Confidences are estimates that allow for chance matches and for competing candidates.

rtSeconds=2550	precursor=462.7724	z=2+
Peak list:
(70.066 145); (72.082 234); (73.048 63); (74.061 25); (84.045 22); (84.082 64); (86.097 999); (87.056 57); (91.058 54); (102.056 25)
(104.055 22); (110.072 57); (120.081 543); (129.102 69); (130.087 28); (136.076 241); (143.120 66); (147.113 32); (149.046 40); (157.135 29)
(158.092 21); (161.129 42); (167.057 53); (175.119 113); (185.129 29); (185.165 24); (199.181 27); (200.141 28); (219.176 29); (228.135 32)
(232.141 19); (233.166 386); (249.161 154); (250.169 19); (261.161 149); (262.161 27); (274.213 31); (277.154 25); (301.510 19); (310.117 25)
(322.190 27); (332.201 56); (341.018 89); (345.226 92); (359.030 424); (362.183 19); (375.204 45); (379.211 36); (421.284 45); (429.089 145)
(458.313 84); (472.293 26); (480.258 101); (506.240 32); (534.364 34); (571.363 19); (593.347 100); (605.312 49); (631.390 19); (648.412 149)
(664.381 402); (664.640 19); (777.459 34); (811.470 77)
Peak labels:
m/z 86.10: Imm-L/I
m/z 120.08: Imm-F
m/z 664.38: y6
m/z 233.17: a2
m/z 261.16: b2
m/z 175.12: y1
m/z 480.26: y4
m/z 593.35: y5
m/z 332.20: b3
m/z 379.21: y3
m/z 777.46: y7
m/z 185.13: int LA
m/z 157.14: int LA-CO
m/z 322.19: y2
m/z 74.06: Imm-T
m/z 158.09: y1-NH3
m/z 362.18: y3-NH3
Sequence: FLALTGFR (confidence 99%)
Modifications: none; Theoretical neutral mass: 923.5229 Da; Precursor mass error: +8.0 ppm; Explained intensity: 50%; Bond coverage: 7 of 7; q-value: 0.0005; Protein match: 3-hydroxyisobutyryl-CoA hydrolase, mitochondrial (HIBCH, Q6NVY1); Taxon: Homo sapiens; Order not shown by the fragments: none

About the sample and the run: The sample material stems from Homo sapiens. The protease used was trypsin. Instrument and fragmentation method: Q Exactive HF, HCD.